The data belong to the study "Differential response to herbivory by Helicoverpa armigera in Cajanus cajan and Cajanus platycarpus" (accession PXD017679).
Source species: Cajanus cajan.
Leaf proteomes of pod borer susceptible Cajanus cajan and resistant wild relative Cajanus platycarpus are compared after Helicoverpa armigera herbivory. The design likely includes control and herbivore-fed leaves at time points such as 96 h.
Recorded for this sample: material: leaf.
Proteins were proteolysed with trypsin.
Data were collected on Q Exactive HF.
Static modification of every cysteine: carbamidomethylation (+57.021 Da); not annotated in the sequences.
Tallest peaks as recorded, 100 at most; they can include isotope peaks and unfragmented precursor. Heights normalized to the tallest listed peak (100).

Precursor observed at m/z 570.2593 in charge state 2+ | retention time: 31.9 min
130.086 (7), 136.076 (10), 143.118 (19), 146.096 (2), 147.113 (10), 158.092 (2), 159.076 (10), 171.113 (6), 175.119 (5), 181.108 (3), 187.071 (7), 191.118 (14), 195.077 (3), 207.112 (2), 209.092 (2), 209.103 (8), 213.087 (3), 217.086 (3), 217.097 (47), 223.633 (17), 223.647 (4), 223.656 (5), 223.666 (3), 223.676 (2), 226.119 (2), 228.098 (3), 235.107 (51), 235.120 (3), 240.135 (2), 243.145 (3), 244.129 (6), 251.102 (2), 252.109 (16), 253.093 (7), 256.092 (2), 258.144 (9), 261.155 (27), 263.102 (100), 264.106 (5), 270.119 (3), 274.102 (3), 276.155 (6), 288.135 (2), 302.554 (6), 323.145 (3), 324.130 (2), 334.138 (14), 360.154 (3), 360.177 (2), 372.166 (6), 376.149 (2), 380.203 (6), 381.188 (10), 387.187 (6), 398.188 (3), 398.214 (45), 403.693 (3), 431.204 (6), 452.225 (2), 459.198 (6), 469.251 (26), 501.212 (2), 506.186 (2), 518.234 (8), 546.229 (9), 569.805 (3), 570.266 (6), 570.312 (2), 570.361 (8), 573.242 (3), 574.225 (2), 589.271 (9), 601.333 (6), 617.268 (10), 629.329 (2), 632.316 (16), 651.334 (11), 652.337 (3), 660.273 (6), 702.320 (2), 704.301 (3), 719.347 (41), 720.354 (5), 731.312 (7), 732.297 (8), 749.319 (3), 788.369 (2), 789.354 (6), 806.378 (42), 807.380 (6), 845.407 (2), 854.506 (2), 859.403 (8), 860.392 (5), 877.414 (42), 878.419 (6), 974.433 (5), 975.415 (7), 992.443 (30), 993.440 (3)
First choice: FDASSYAHNK (almost certain, 99%)
PTMs: none | Molecular formula: C50H70N14O17 | Monoisotopic mass: 1138.5043 Da | Precursor error: -0.3 ppm | Bond coverage: 9 of 9 | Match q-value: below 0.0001 | Protein's organism: Cajanus cajan | Order not fixed by the main ion series: none
Peak annotations:
147.113 y1 +K
261.155 y2 +N
398.214 y3 +H
469.251 y4 +A
632.316 y5 +Y
719.347 y6 +S
360.177 y6++
806.378 y7 +S
403.693 y7++
877.414 y8 +A
992.443 y9 +D
263.102 b2 +FD
334.138 b3 +A
130.086 y1-NH3
243.145 y2-H2O
244.129 y2-NH3
380.203 y3-H2O
381.188 y3-NH3
452.225 y4-NH3
702.320 y6-NH3
788.369 y7-H2O
789.354 y7-NH3
859.403 y8-H2O
860.392 y8-NH3
974.433 y9-H2O
975.415 y9-NH3
235.107 a2
159.076 internal AS
181.108 internal AH-CO
187.071 internal DA
209.103 internal AH
251.102 internal SY
252.109 internal HN
256.092 internal DAS-H2O
274.102 internal DAS
323.145 internal AHN
372.166 internal YAH
459.198 internal SYAH
136.076 Y immonium
264.106 b2 iso1
720.354 y6 iso1
807.380 y7 iso1
878.419 y8 iso1
993.440 y9 iso1